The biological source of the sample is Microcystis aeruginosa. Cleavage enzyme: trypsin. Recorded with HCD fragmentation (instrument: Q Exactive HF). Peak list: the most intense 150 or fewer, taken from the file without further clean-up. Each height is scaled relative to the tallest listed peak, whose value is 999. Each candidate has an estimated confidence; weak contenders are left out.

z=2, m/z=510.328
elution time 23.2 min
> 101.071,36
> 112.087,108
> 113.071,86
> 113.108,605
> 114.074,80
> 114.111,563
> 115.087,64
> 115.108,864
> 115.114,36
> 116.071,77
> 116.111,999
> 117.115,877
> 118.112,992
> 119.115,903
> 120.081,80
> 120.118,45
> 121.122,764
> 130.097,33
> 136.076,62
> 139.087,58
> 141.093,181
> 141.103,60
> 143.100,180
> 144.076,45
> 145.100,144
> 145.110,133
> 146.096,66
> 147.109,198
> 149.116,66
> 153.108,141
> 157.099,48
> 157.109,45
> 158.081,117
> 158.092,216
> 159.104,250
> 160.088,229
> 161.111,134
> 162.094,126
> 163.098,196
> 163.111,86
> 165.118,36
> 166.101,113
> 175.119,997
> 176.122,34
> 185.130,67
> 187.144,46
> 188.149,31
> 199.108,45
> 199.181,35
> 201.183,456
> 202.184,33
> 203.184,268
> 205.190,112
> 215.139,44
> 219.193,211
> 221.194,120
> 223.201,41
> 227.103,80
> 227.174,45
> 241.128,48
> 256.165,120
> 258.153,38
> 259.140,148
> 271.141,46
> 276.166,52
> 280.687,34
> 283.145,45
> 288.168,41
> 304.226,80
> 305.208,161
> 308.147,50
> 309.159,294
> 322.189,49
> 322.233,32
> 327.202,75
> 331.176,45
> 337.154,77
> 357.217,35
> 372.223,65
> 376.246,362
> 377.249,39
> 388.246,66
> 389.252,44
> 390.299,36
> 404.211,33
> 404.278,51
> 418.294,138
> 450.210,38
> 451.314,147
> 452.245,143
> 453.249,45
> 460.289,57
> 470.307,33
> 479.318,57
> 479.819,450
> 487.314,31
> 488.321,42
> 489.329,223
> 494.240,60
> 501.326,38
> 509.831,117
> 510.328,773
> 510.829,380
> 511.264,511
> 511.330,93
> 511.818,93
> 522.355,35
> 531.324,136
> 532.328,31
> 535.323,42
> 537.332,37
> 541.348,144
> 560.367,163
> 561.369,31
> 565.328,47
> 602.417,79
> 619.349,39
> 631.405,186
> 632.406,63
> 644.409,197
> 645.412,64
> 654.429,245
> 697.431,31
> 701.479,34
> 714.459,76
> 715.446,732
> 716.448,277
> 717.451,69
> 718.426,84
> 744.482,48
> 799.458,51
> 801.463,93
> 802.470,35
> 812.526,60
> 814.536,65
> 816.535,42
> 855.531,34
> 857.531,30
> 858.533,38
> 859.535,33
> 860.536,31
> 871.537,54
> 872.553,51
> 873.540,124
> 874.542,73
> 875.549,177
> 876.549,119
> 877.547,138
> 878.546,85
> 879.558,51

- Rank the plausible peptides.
  [+304.2054]-AIALATR
Certainty: 90%
Lower-ranked matches: [+304.2054]-AIAALTR, probability 5%
The order of two neighbouring residues is in doubt.

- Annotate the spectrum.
  112.087 = immonium R-NH3; 113.108 = reporter; 114.111 = reporter; 115.108 = reporter; 115.114 = reporter; 116.111 = reporter; 117.115 = reporter; 118.112 = reporter; 119.115 = reporter; 120.118 = reporter; 121.122 = reporter; 157.109 = y1-H2O; 158.092 = y1-NH3; 175.119 = y1; 176.122 = y1 M+1; 256.165 = internal ALA; 258.153 = y2-H2O; 259.140 = y2-NH3; 276.166 = y2; 376.246 = b1; 377.249 = b1 M+1; 460.289 = y4; 489.329 = b2; 501.326 = prec-H2O 2+; 510.328 = prec 2+; 510.829 = prec 2+ M+1; 511.330 = prec 2+ M+2; 531.324 = y5; 532.328 = y5 M+1; 560.367 = b3; 561.369 = b3 M+1; 644.409 = y6; 645.412 = y6 M+1; 744.482 = b5

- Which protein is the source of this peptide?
  Thylakoid membrane protein (MAE_26040, B0JIC8), residues 150 to 156.

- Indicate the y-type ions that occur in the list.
  y1, y2, y4, y5 and y6.